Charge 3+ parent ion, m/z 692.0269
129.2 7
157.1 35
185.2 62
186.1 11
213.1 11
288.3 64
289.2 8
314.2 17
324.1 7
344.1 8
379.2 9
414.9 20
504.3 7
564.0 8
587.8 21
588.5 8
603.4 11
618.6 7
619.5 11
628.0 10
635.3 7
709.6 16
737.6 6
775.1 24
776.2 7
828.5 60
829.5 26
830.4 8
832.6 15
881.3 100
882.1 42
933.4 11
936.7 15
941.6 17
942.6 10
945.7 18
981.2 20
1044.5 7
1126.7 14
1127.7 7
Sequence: LAEPDMYQGKLPQVTDIR [0.99]
Modifications: none
Formula: C91H148N24O29S
Theoretical neutral mass: 2073.0565 Da
Explained intensity: 75%
Backbone bonds with an ion: 13 of 17
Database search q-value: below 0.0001
Protein match: Ubiquitin carboxyl-terminal hydrolase 54 (Usp54, Q8BL06)
Protein positions: 1176-1193
Neutral mass: 2073.059 Da
Residues whose order the peaks leave open: G9-K10, P12-Q13, T15-D16, I17-R18
Fragment ions:
mz,ion
157.1,a2 or y1-18
185.2,b2
288.3,y2
314.2,b3
414.9,y7^2
504.3,y4
564.0,y10^2
587.8,y15^3
603.4,y5
628.0,y11^2
709.6,y12^2
775.1,y13^2
828.5,y7
829.5,y7 13C
832.6,y14^2
881.3,y15^2
941.6,y8
942.6,y8 13C
945.7,y16^2
981.2,y17^2
1126.7,y10
1127.7,y10 13C

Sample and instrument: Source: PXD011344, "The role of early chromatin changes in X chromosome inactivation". The biological material was derived from Mus musculus. Sample conditions: strain: TX1072 female embryonic stem cell line or derived clone; material: embryonic stem cell nuclear extract; extract: anti-FLAG immunoprecipitation, on-bead digest. The digestion used trypsin. MS2 spectra: HCD, acquired on Orbitrap Fusion. Fragments were measured at unit resolution, so match them within 0.5 m/z.